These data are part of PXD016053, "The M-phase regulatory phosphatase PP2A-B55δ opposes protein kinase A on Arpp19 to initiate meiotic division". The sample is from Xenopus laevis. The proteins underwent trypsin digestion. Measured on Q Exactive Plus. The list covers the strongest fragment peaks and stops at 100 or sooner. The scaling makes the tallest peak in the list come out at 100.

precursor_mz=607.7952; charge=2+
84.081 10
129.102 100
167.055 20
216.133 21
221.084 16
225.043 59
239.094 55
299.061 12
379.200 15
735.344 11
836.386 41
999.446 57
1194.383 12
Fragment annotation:
imm. K-NH3 84.081
b2 216.133
b3 379.200
y7 735.344
y8 836.386
y9 999.446
Candidate: SKYTTAAGEMR
Posterior probability: 90%
Modified residues: none
Precursor mass error: -0.2 ppm
Matched intensity: 36%
Cleavages seen: 3 of 10
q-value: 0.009